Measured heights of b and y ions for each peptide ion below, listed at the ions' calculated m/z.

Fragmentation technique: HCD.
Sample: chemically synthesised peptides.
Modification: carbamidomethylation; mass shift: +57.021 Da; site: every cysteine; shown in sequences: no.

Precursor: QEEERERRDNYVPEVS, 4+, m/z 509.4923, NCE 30
106.050, 22.0 = y1
205.118, 4.0 = y2
258.108, 0.4 = b2
410.194, 0.5 = b9+++
448.208, 0.5 = b10+++
479.223, 0.8 = b7++
502.562, 4.7 = b11+++
535.585, 23.4 = b12+++
567.936, 7.1 = b13+++
610.950, 100.0 = b14+++
614.787, 2.2 = b9++
643.973, 13.4 = b15+++
753.340, 1.6 = b11++
801.337, 0.6 = b6
802.874, 9.5 = b12++
915.922, 20.6 = b14++

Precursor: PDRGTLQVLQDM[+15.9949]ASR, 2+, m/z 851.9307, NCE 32
175.119, 27.5 = y1
262.151, 4.5 = y2
333.188, 10.4 = y3
369.188, 26.2 = b3
480.223, 59.9 = y4
527.257, 3.4 = b5
612.323, 3.9 = b11++
640.341, 5.6 = b6
723.309, 5.4 = y6
745.891, 75.7 = y13++
768.400, 14.1 = b7
836.393, 11.0 = y7
867.468, 13.7 = b8
935.461, 4.8 = y8
980.552, 16.7 = b9
1063.520, 4.2 = y9
1108.611, 12.4 = b10
1223.638, 100.0 = b11
1334.673, 9.0 = y12

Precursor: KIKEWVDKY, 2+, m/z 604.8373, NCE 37
182.081, 95.3 = y1
242.186, 56.3 = b2
310.176, 100.0 = y2
343.205, 10.2 = b5++
370.281, 18.2 = b3
425.203, 53.2 = y3
484.248, 20.5 = y7++
499.324, 13.5 = b4
514.300, 8.2 = b8++
524.271, 21.6 = y4
685.403, 21.8 = b5
710.351, 36.5 = y5
784.472, 40.5 = b6
839.393, 18.2 = y6
899.499, 57.1 = b7
967.488, 61.8 = y7
1080.572, 27.6 = y8

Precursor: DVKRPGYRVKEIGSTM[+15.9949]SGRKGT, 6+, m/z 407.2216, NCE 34
120.066, 36.9 = y1
177.087, 5.5 = y2
215.103, 13.4 = b2
250.153, 15.0 = b4++
251.462, 1.7 = y7+++
259.656, 7.5 = y5++
303.172, 60.7 = y6++
305.182, 11.4 = y3
314.155, 3.5 = y9+++
324.851, 4.3 = b8+++
376.690, 74.9 = y7++
427.213, 57.7 = y8++
443.586, 43.1 = b11+++
470.729, 40.6 = y9++
486.772, 14.4 = b8++
499.240, 53.4 = y10++
500.288, 11.3 = b13+++
518.305, 38.5 = y5
529.298, 7.7 = b14+++
536.307, 8.7 = b9++
600.354, 19.4 = b10++
605.337, 100.0 = y6
664.875, 19.5 = b11++
749.928, 5.1 = b13++
752.372, 12.2 = y7

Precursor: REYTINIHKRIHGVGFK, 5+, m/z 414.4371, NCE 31
147.113, 45.4 = y1
254.150, 0.8 = y5++
275.635, 3.4 = b4++
286.151, 100.0 = b2
294.181, 7.3 = y2
322.679, 1.8 = y6++
351.203, 18.4 = y3
393.568, 25.9 = y10+++
431.263, 15.0 = y11+++
449.214, 63.9 = b3
457.272, 10.4 = y8++
469.277, 65.0 = y12+++
506.972, 33.1 = y13+++
521.319, 31.9 = y9++
540.302, 2.9 = b13+++
540.655, 8.2 = y14+++
550.262, 56.1 = b4
589.849, 53.3 = y10++
644.352, 5.1 = y6
646.391, 13.6 = y11++
663.346, 2.6 = b5
703.412, 25.6 = y12++
757.436, 2.4 = y7
759.954, 2.2 = y13++
913.537, 2.9 = y8
1041.632, 2.4 = y9

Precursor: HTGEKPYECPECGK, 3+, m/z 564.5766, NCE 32
147.113, 50.6 = y1
204.134, 60.2 = y2
239.114, 65.7 = b2
325.666, 12.1 = b6++
364.165, 80.8 = y3
425.178, 13.6 = b4
493.208, 14.3 = y4
551.735, 14.3 = b9++
553.273, 46.4 = b5
570.228, 32.2 = y9++
590.260, 100.0 = y5
634.276, 21.0 = y10++
664.782, 18.4 = b11++
727.308, 47.1 = y12++
750.291, 50.4 = y6
777.832, 75.0 = y13++
879.333, 35.8 = y7
1042.397, 22.8 = y8
1139.450, 47.6 = y9

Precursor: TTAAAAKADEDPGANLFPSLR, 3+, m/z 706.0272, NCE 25
203.103, 26.9 = b2
236.648, 4.3 = y4++
274.140, 8.9 = b3
310.182, 3.9 = y5++
345.177, 11.4 = b4
366.724, 1.4 = y6++
375.235, 2.7 = y3
416.214, 7.0 = b5
423.745, 2.4 = y7++
459.264, 1.8 = y8++
472.288, 100.0 = y4
487.251, 6.4 = b6
523.243, 6.4 = b11++
536.301, 69.0 = y10++
571.770, 4.1 = b12++
593.814, 4.0 = y11++
600.281, 21.3 = b13++
615.346, 3.5 = b7
619.356, 93.0 = y5
635.799, 17.6 = b14++
658.336, 1.5 = y12++
686.383, 3.6 = b8
692.821, 27.2 = b15++
732.440, 27.4 = y6
749.363, 40.1 = b16++
801.410, 3.6 = b9
815.415, 3.9 = y15++
822.897, 2.6 = b17++
846.483, 38.5 = y7
850.934, 8.3 = y16++
871.423, 1.9 = b18++
886.452, 11.7 = y17++
917.520, 6.0 = y8
921.971, 9.7 = y18++
930.453, 9.1 = b10
957.489, 29.2 = y19++
974.542, 9.5 = y9
1045.480, 45.8 = b11
1071.595, 10.7 = y10
1199.554, 4.6 = b13
1270.591, 6.1 = b14
1384.634, 2.5 = b15

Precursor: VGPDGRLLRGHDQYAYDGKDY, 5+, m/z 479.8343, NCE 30
157.097, 14.9 = b2
182.081, 40.6 = y1
297.108, 7.5 = y2
299.129, 7.0 = y5++
369.177, 3.6 = b4
380.661, 14.9 = y6++
416.180, 31.6 = y7++
425.203, 11.0 = y3
467.916, 100.0 = b13+++
482.225, 40.4 = y4
482.788, 4.5 = b9++
522.271, 16.2 = b14+++
545.950, 3.4 = b15+++
579.828, 6.4 = b11++
597.251, 91.5 = y5
637.342, 76.3 = b12++
701.371, 95.9 = b13++
760.315, 37.4 = y6
782.903, 16.7 = b14++
818.421, 3.1 = b15++
831.352, 3.5 = y7